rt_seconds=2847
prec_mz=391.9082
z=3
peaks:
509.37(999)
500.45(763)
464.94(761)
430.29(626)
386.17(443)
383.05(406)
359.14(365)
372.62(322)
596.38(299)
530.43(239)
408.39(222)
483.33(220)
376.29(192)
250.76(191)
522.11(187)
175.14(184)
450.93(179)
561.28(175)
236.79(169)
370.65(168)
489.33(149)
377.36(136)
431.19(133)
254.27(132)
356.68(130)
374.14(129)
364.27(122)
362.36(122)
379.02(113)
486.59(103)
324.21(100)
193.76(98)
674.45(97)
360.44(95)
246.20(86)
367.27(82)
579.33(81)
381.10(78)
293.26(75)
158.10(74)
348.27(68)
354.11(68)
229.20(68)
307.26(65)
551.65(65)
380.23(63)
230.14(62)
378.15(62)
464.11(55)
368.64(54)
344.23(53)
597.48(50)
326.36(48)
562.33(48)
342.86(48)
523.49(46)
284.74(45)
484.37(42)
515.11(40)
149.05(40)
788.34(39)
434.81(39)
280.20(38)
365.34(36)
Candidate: (+229.16)-RNLMALAR [0.99]
Monoisotopic mass: 1172.7015 Da; Precursor error: +1.1 ppm; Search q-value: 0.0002; From protein: Synaptic vesicle membrane protein VAT-1 homolog (VAT1, Q99536); Position in protein: 296-303; Organism: Homo sapiens; Measured neutral mass: 1172.703 Da; Order not fixed by the main ion series: none
Annotated peaks:
| m/z | ion |
|---|---|
| 175.14 | y_1 |
| 246.20 | y_2 |
| 359.14 | y_3 |
| 430.29 | y_4 |
| 561.28 | y_5 |
| 674.45 | y_6 |
| 788.34 | y_7 |
| 193.76 | b_1++ |
| 250.76 | b_2++ |
| 307.26 | b_3++ |
| 372.62 | b_4++ |
| 408.39 | b_5++ |
| 464.94 | b_6++ |
| 158.10 | y_1-NH3 |
| 229.20 | y_2-NH3 |
| 483.33 | b_2-NH3 |
| 596.38 | b_3-NH3 |
| 500.45 | b_7++ or b_2 |
| 431.19 | y_4 M+1 |
| 484.37 | b_2-NH3 M+1 |
| 562.33 | y_5 M+1 |
| 597.48 | b_3-NH3 M+1 |

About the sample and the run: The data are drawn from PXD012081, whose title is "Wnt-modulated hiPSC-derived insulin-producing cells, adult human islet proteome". The sample was obtained from Homo sapiens. Sample details: run type: fraction series; material: hiPSC-derived pancreatic endocrine cells and adult pancreatic islets (mixed in TMT pool); extract: basic pH reversed-phase peptide fraction. The protein sample was treated with trypsin for digestion. Precursors were fragmented using CID; instrument: Orbitrap Fusion. The fragment scans are low resolution (about ±0.5 m/z).